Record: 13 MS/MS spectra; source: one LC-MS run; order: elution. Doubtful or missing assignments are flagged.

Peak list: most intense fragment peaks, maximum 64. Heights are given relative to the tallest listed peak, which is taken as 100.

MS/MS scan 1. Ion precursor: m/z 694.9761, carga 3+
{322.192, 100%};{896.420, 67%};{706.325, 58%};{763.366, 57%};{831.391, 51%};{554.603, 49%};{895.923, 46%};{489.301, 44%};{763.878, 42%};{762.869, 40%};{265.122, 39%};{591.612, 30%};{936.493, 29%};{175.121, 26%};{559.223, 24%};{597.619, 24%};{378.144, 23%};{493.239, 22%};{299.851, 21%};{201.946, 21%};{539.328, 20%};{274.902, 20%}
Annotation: nothing assigned
Rank 1: unknown
Precursor neutral mass: 2081.906 Da

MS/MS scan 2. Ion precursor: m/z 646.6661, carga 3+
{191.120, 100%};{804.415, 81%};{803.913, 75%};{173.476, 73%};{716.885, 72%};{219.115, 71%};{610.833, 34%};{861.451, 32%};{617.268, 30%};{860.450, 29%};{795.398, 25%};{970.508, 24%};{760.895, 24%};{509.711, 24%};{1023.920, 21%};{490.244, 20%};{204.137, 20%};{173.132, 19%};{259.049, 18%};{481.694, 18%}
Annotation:
  204.137 y2+
  970.508 y9+
  610.833 y11++
  716.885 y13++
  803.913 y15++
  860.450 y16++
  219.115 b2+
  795.398 y15-NH3++
  191.120 a2+
  804.415 y15++ isotope
Rank 1: AFLSSPDHLNRPINGN[Deamidated]GK
How sure: tentative, 55%
Could also be: AFLSSPDHLNRPIN[Deamidated]GNGK (doubtful, 25%); AFLSSPDHLN[Deamidated]RPINGNGK (doubtful, 5%)
Precursor neutral mass: 1936.976 Da

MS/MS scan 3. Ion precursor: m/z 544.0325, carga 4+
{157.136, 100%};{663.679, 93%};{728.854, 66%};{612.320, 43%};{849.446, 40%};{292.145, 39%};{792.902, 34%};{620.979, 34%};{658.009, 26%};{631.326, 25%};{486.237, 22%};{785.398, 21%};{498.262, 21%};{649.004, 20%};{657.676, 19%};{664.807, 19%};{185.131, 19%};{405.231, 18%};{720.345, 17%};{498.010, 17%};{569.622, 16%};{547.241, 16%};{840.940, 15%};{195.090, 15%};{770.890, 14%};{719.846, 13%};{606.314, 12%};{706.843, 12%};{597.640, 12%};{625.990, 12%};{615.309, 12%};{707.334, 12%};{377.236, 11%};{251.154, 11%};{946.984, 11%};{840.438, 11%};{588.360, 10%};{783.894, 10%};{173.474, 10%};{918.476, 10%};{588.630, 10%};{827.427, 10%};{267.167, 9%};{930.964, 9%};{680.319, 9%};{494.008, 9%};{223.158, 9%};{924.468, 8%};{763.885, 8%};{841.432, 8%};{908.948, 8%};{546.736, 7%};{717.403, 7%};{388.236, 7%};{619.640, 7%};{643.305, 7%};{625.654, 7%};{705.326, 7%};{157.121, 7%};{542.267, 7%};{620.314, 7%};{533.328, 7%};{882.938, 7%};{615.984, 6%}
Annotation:
  631.326 y6+
  728.854 y13++
  792.902 y14++
  849.446 y15++
  612.320 y16+++
  663.679 y18+++
  498.010 y18++++
  185.131 b2+
  615.309 b11++
  486.237 y5-NH3+
  719.846 y13-H2O++
  720.345 y13-NH3++
  783.894 y14-H2O++
  840.438 y15-H2O++
  606.314 b11-H2O++
  827.427 b15-NH3++
  157.136 a2+
  195.090 internal GH
  223.158 internal HL-CO
  251.154 internal HL
  292.145 internal PGH
  405.231 internal LPGH
  533.328 internal PGHLK
  498.262 y18++++ isotope
  840.940 y15-H2O++ isotope
Rank 1: ALPGHLKPFETLLSQNQGGK with a calcium ion in place of two protons (+37.947 Da) (unlocalised)
How sure: tentative, 40%
Precursor neutral mass: 2172.101 Da

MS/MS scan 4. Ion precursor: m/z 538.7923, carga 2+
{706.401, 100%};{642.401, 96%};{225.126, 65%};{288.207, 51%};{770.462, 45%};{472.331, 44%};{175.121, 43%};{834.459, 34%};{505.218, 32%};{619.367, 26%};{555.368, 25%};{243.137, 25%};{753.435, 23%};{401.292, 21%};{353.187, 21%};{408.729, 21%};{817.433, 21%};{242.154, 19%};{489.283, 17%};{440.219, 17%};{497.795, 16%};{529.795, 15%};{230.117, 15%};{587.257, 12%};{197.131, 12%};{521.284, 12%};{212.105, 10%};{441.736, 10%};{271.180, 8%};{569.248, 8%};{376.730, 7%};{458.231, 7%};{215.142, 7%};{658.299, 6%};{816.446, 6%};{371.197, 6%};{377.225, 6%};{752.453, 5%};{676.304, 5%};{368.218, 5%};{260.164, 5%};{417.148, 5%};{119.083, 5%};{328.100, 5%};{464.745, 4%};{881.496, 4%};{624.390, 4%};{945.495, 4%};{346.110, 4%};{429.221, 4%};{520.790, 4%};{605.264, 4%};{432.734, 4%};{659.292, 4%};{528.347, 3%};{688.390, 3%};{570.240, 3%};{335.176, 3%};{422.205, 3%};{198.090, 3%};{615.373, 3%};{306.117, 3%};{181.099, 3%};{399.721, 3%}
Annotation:
  175.121 y1+
  288.207 y2+
  401.292 y3+
  472.331 y4+
  619.367 y5+
  706.401 y6+
  834.459 y7+
  243.137 b2+
  371.197 b3+
  458.231 b4+
  605.264 b5+
  676.304 b6+
  271.180 y2-NH3+
  555.368 y5-CH4SO+
  642.401 y6-CH4SO+
  688.390 y6-H2O+
  770.462 y7-CH4SO+
  816.446 y7-H2O+
  817.433 y7-NH3+
  408.729 y7-H2O++
  225.126 b2-H2O+
  353.187 b3-H2O+
  440.219 b4-H2O+
  587.257 b5-H2O+
  658.299 b6-H2O+
  215.142 a2+
  529.795 prec-H2O++
  212.105 internal TQ-H2O
  230.117 internal TQ
  306.117 internal SM[Oxidation]A
Rank 1: [Formyl]-LTQSM[Oxidation]AIIR
How sure: fairly confident, 85%
Precursor error: +0.4 ppm
Matched intensity: 75%
Precursor neutral mass: 1075.570 Da
Residues the ladder does not order: L1-T2

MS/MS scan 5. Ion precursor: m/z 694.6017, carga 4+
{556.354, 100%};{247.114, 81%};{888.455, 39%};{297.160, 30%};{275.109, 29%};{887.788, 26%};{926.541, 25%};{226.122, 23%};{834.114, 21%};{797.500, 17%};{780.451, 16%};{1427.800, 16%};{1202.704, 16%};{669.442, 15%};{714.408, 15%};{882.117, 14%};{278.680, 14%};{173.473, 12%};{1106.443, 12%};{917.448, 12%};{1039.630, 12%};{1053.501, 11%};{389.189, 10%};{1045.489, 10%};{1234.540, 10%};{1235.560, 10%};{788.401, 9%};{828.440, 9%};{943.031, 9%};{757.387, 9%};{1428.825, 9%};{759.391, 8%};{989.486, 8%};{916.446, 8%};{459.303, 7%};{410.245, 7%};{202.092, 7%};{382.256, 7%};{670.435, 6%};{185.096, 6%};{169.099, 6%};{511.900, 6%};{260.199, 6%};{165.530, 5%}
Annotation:
  260.199 y2+
  459.303 y4+
  556.354 y5+
  278.680 y5++
  669.442 y6+
  797.500 y7+
  926.541 y8+
  1039.630 y9+
  1202.704 y10+
  1427.800 y12+
  714.408 y12++
  943.031 y16++
  834.114 y21+++
  887.788 y22+++
  275.109 b2+
  1106.443 b9+
  989.486 b16++
  1053.501 b17++
  916.446 b15-NH3++
  247.114 a2+
  169.099 internal PA
  226.122 internal PQ
  297.160 internal PAQ
  389.189 internal PQY
  410.245 internal QLPA
Rank 1: LC[Carboxymethyl]YNSNHESLKPQYLEQLPAQLK picked at isotope +1
How sure: confident, 99%
Matched intensity: 72%
Precursor neutral mass: 2774.378 Da (M+1 peak)
Residues the ladder does not order: Y3-H7, E8-S9, L10-K11, P12-Q13, A20-Q21, L22-K23

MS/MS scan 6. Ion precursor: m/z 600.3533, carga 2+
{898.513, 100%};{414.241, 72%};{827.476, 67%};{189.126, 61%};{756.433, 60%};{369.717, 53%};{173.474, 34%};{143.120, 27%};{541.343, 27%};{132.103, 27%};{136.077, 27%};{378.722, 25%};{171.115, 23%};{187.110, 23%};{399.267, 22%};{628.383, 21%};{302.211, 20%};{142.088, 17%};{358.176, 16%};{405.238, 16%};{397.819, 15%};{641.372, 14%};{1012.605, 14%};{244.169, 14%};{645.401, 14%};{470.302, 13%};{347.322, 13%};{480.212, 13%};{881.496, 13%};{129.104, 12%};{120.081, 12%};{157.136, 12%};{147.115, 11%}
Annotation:
  132.103 y1+
  189.126 y2+
  302.211 y3+
  399.267 b3+
  470.302 b4+
  541.343 b5+
  628.383 b6+
  756.433 b7+
  378.722 b7++
  827.476 b8+
  414.241 b8++
  898.513 b9+
  171.115 y2-H2O+
  641.372 y7-H2O+
  369.717 b7-H2O++
  405.238 b8-H2O++
  881.496 b9-NH3+
  358.176 internal AASQ
Rank 1: K[Carboxymethyl]LVAASQAALGL
How sure: leaning, 70%
Precursor neutral mass: 1198.692 Da

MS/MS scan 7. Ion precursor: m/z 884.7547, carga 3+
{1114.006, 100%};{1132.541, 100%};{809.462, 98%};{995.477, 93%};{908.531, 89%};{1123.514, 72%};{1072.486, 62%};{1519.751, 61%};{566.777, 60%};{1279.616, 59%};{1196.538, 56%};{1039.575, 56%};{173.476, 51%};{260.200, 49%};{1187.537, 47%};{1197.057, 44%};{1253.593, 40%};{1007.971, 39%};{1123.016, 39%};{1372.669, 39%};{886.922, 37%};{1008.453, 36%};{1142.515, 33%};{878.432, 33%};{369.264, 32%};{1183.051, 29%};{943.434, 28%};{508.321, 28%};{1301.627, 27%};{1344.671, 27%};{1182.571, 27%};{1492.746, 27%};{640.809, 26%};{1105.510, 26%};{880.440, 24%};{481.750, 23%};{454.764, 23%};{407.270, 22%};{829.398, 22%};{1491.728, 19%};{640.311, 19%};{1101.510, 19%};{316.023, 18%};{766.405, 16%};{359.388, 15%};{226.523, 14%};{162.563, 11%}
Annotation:
  260.200 y2+
  407.270 y3+
  508.321 y4+
  766.405 y6+
  880.440 y7+
  995.477 y8+
  1132.541 y9+
  566.777 y9++
  1279.616 y10+
  640.311 y10++
  369.264 b3+
  809.462 b7+
  908.531 b8+
  454.764 b8++
  1039.575 b9+
  1301.627 b11+
  1372.669 b12+
  1519.751 b13+
  943.434 b16++
  1007.971 b17++
  1072.486 b18++
  1123.016 b19++
  1196.538 b20++
  1182.571 b10-H2O+
  1114.006 b19-H2O++
  1187.537 b20-H2O++
  878.432 prec-H2O+++
  640.809 y10++ isotope
  1123.514 b19++ isotope
Rank 1: LVRPEVDVMC[Carboxymethyl]TAFHDNEETFLK picked at isotope +1
How sure: confident, 99%
Matched intensity: 74%
Precursor neutral mass: 2651.242 Da (M+1 peak)
Residues the ladder does not order: L1-R3, P4-D7, C10-T11, L21-K22

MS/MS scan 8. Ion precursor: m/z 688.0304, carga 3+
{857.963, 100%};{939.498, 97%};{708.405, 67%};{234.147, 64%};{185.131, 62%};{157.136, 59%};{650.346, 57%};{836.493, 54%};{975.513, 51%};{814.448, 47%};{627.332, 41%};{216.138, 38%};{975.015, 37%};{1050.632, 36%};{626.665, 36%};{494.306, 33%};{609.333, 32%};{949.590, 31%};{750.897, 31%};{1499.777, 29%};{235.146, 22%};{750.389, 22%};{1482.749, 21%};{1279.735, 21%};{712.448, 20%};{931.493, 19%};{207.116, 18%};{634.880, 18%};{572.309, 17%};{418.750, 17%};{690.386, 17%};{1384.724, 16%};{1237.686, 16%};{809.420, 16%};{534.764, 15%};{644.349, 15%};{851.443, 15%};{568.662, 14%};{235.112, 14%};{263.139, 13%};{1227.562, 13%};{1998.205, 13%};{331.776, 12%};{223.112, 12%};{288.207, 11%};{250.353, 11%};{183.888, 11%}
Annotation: nothing assigned
Rank 1: no confident match
Precursor neutral mass: 2061.069 Da

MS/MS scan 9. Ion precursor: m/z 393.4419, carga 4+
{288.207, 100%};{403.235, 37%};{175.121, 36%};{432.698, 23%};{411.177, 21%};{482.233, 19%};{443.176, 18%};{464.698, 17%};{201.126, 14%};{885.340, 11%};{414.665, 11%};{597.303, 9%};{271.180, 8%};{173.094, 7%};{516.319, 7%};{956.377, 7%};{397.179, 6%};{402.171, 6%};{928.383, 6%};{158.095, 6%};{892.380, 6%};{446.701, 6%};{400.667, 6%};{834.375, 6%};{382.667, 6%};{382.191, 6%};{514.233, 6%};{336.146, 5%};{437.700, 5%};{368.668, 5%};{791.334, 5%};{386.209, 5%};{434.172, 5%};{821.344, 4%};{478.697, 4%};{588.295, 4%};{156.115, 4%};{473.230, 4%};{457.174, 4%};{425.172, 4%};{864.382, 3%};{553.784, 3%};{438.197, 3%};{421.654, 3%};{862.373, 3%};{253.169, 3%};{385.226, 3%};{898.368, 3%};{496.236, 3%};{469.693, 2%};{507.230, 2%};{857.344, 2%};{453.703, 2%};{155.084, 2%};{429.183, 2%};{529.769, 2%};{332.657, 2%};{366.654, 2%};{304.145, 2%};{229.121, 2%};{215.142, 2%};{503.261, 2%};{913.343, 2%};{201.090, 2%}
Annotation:
  175.121 y1+
  288.207 y2+
  403.235 y3+
  516.319 y4+
  885.340 b8+
  956.377 b9+
  158.095 y1-NH3+
  271.180 y2-NH3+
  385.226 y3-H2O+
  386.209 y3-NH3+
  821.344 b8-CH4SO+
  892.380 b9-CH4SO+
  857.344 a8+
  928.383 a9+
  201.126 internal IS
  229.121 internal LD
Rank 1: AEISM[Oxidation]LEGAVLDIR plus a calcium ion in place of two protons (+37.947 Da), site not determined
How sure: tentative, 40%
Precursor neutral mass: 1569.738 Da

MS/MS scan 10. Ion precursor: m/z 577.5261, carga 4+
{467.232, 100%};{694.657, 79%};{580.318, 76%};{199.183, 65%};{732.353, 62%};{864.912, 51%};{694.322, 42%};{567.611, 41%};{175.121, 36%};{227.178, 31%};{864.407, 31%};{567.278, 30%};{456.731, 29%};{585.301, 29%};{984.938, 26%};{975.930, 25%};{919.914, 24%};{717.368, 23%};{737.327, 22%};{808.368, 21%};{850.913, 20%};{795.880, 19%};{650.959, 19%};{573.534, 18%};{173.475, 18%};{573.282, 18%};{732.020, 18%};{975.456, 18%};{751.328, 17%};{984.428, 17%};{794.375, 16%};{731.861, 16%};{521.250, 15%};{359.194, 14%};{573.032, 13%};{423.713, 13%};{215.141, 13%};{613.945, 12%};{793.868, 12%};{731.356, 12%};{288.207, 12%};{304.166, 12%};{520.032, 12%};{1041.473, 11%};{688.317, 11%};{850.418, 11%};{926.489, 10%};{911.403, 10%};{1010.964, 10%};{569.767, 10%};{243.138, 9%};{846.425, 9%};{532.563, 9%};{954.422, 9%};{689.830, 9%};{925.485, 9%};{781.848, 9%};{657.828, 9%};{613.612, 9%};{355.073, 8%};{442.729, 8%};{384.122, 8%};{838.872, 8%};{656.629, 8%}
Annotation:
  175.121 y1+
  304.166 y2+
  467.232 y3+
  580.318 y4+
  717.368 y5+
  359.194 y5++
  846.425 y6+
  423.713 y6++
  975.456 y7+
  569.767 y8++
  781.848 y11++
  919.914 y13++
  613.612 y13+++
  984.428 y14++
  656.629 y14+++
  694.322 y15+++
  732.020 y16+++
  227.178 b2+
  585.301 b9++
  731.356 b11++
  795.880 b12++
  864.407 b13++
  689.830 y10-NH3++
  911.403 y13-NH3++
  975.930 y14-NH3++
  657.828 b10-H2O++
  199.183 a2+
  573.032 prec-H2O++++
  573.282 prec-NH3++++
  215.141 internal LE-CO
  243.138 internal LE
  573.534 prec-NH3++++ isotope
  613.945 y13+++ isotope
  694.657 y15+++ isotope
  731.861 b11++ isotope
  864.912 b13++ isotope
  984.938 y14++ isotope
Rank 1: LLLEYLEEKYEEHLYER, carrying a calcium ion in place of two protons (+37.947 Da) at an undetermined site
How sure: fairly confident, 90%
Precursor neutral mass: 2306.075 Da

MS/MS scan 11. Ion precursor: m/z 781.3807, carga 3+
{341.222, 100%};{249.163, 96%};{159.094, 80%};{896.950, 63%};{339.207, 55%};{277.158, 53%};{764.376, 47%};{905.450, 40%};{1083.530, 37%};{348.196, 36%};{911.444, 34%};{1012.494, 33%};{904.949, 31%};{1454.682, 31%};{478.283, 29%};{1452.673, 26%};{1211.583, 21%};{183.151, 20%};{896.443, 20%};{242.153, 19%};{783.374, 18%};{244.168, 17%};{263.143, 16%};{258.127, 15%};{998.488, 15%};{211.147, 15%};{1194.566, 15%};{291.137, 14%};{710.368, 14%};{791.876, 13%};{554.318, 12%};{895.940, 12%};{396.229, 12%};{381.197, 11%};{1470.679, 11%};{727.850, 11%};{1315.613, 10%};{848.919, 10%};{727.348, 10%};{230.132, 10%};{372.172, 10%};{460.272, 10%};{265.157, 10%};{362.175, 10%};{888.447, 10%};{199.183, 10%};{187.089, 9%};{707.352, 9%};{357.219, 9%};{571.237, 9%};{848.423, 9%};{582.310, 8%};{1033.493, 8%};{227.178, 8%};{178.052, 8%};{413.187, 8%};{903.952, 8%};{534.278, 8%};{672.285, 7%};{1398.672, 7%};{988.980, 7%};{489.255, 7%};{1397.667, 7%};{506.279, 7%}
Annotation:
  244.168 y2+
  341.222 y3+
  478.283 y4+
  707.352 y7+
  764.376 y8+
  911.444 y9+
  1012.494 y10+
  1083.530 y11+
  1211.583 y12+
  1397.667 y13+
  1454.682 y14+
  727.850 y14++
  791.876 y15++
  848.423 y16++
  904.949 y17++
  1033.493 y19++
  277.158 b2+
  348.196 b3+
  534.278 b4+
  460.272 y4-H2O+
  1194.566 y12-NH3+
  783.374 y15-NH3++
  895.940 y17-H2O++
  896.443 y17-NH3++
  988.980 y18-H2O++
  249.163 a2+
  506.279 a4+
  230.132 internal AW-CO
  242.153 internal LQ
  258.127 internal AW
  372.172 internal QGW
  159.094 immonium W
  848.919 y16++ isotope
  905.450 y17++ isotope
  1398.672 y13+ isotope
Rank 1: YIAWP[Oxidation]LQGWQATFGGGDHPPK
How sure: tentative, 45%
Could also be: YIAW[Oxidation]PLQGWQATFGGGDHPPK (doubtful, 30%)
Precursor neutral mass: 2341.120 Da

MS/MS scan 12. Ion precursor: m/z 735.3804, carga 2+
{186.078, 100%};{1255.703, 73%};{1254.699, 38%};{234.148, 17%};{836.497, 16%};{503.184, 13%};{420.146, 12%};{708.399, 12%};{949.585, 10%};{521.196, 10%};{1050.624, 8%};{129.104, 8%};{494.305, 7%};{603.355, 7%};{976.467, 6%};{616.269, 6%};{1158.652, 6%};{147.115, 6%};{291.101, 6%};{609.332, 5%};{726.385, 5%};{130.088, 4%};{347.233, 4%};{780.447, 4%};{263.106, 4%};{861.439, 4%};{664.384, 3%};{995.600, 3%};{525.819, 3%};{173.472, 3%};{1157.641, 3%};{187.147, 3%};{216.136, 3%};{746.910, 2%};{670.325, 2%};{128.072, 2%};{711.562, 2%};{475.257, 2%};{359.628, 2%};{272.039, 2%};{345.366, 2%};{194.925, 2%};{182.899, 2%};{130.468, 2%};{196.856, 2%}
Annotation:
  147.115 y1+
  234.148 y2+
  347.233 y3+
  494.305 y4+
  609.332 y5+
  708.399 y6+
  836.497 y7+
  949.585 y8+
  1050.624 y9+
  525.819 y9++
  291.101 b2+
  420.146 b3+
  521.196 b4+
  861.439 b7+
  976.467 b8+
  129.104 y1-H2O+
  130.088 y1-NH3+
  216.136 y2-H2O+
  503.184 b4-H2O+
  616.269 b5-H2O+
  263.106 a2+
  726.385 prec-H2O++
  475.257 internal VDFL
Rank 1: [Formyl]-DFETLKVDFLSK
How sure: fairly confident, 90%
Precursor error: +0.9 ppm
Matched intensity: 39%
Precursor neutral mass: 1468.746 Da
Residues the ladder does not order: D1-F2

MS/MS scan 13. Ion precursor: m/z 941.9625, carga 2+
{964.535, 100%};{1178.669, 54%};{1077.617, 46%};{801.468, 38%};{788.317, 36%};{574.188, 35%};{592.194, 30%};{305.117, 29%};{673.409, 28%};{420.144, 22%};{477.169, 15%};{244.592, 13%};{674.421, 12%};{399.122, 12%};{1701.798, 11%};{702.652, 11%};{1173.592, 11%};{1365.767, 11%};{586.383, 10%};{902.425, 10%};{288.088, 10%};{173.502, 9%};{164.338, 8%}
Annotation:
  673.409 y6+
  801.468 y7+
  964.535 y8+
  1077.617 y9+
  1178.669 y10+
  305.117 b2+
  420.144 b3+
  477.169 b4+
  592.194 b5+
  574.188 b5-H2O+
  788.317 b7-H2O+
  288.088 internal DGD
Rank 1: [Formyl]-FEDGDLTLYQSNAILR
How sure: fairly confident, 90%
Precursor error: -0.2 ppm
Matched intensity: 79%
Precursor neutral mass: 1881.910 Da
Residues the ladder does not order: F1-E2, S11-R16

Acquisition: This one is from Rattus norvegicus. The protein sample was treated with trypsin for digestion. Measured on Orbitrap Fusion.